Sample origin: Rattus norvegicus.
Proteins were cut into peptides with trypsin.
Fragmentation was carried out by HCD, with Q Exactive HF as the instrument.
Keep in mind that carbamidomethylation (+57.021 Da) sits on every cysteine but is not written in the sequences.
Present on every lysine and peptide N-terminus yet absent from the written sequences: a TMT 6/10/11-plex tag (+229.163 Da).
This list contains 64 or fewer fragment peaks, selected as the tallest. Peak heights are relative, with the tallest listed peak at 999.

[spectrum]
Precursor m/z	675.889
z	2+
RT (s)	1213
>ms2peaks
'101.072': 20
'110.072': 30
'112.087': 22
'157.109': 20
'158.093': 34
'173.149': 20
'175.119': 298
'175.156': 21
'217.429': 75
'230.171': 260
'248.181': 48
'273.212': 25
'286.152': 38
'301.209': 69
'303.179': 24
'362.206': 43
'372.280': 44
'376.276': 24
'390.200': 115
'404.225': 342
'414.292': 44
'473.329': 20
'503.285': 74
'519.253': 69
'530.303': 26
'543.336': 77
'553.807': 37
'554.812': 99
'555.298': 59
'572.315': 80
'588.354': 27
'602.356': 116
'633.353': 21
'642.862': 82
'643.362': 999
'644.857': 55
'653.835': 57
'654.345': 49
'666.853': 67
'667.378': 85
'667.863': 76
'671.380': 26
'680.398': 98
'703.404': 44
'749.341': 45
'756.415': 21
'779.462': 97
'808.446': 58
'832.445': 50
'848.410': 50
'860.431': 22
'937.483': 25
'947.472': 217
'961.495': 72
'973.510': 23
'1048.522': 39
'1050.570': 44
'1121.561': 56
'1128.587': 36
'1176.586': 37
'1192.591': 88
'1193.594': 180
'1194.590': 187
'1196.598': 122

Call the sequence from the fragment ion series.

The neutral mass is 1349.763 Da for the 2+ precursor at m/z 675.889.

y ions, from the C-terminus, starting at water plus a proton (19.018):
y1 175.119: +156.101 = R
y? 572.315: +397.196 = a gap, left open
y? 671.380: +99.065 = V
y? 808.446: +137.066 = H
y? 937.483: +129.037 = E
y? 1050.570: +113.087 = L/I
Subtract the last y ion from the whole peptide (MH+): 300.20 = A with the terminal +229.16

The b series goes from the N-terminus, and its starting value is a proton (1.007):
b1 301.209: +300.202 = A with the terminal +229.16
b2 414.292: +113.083 = L/I
b3 543.336: +129.044 = E
b4 680.398: +137.062 = H
b5 779.462: +99.064 = V

So far the sequence reads ALEHV{397.196}R, with masses in place of the unread parts. Leu and Ile weigh the same, so both are written L.

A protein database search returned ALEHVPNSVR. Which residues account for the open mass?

- PNSV: calculated 397.196, observed 397.196
Whole peptide: calculated 1349.762 Da, measured 1349.763.

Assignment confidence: near certain, 99%
Explained peaks:
175.119	y1
572.315	y5
671.380	y6
808.446	y7
937.483	y8
1050.570	y9
301.209	b1
414.292	b2
543.336	b3
680.398	b4
779.462	b5
157.109	y1-H2O
158.093	y1-NH3
555.298	y5-NH3
530.303	b8-H2O 2+
273.212	a1
667.378	precursor-NH3 2+
110.072	Imm-H
112.087	Imm-R-NH3
230.171	whole tag
Apparently also in the isolation window: CLVTEDTQR/2 at m/z 675.85, with y2 303.179, y3 404.225, b2 503.285, y4 519.253, b3 602.356, b4 703.404, y6 749.341, b5 832.445, y7 848.410, b6 947.472, y8 961.495, b7 1048.522, b8 1176.586